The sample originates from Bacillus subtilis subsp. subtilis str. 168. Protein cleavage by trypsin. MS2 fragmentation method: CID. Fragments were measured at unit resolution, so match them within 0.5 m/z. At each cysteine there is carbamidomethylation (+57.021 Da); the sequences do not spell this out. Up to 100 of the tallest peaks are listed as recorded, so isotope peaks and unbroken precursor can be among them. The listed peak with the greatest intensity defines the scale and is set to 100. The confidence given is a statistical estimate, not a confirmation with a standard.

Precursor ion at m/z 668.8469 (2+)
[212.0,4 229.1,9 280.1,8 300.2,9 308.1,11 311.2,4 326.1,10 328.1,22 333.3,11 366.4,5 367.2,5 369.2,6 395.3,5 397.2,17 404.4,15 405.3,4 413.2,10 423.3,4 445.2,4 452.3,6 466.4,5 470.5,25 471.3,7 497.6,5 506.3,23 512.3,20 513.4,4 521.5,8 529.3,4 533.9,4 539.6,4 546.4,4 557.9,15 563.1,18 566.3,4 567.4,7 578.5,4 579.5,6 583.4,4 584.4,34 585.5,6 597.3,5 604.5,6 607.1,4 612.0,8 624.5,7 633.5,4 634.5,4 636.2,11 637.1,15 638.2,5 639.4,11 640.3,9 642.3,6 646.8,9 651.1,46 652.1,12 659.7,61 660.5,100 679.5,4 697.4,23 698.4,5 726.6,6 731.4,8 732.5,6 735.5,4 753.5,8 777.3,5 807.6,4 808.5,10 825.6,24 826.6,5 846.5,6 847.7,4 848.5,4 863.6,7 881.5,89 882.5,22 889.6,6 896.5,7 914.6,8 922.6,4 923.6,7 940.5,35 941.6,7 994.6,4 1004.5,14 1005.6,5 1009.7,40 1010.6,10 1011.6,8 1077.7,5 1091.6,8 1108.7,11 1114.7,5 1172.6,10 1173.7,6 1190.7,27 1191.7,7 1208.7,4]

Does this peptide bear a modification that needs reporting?
Yes, modified as follows: cyclisation to pyroglutamate on the N-terminus.

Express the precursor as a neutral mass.
Taking the proton mass 1.00728 off the m/z and then multiplying by 2 gives 1335.679 Da.

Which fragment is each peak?
  326.1 b3+
  333.3 y3+
  369.2 a4+
  397.2 b4+
  404.4 y7-H2O++
  413.2 y7++
  452.3 y4-H2O+
  506.3 y9++
  512.3 b5+
  513.4 b5+ isotope
  563.1 y10++
  566.3 y5-H2O+
  567.4 y5-NH3+
  584.4 y5+
  585.5 y5+ isotope
  659.7 p-H2O++
  679.5 y6-H2O+
  697.4 y6+
  698.4 y6+ isotope
  753.5 b7+
  807.6 y7-H2O+
  808.5 y7-NH3+
  825.6 y7+
  826.6 y7+ isotope
  922.6 y8-H2O+
  923.6 y8-NH3+
  940.5 y8+
  941.6 y8+ isotope
  994.6 y9-NH3+
  1004.5 b9+
  1005.6 b9+ isotope
  1091.6 b10+
  1172.6 b11-H2O+
  1190.7 b11+
  1191.7 b11+ isotope
  1208.7 y11-NH3+

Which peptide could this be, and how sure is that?
  [Gln->pyro-Glu]-QTLADQINHSVK [99%]

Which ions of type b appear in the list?
b3, b4, b5, b7, b9, b10 and b11.

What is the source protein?
Polyketide biosynthesis malonyl CoA-acyl carrier protein transacylase PksC (pksC, O34825), residues 236 to 247.

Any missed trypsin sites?
None.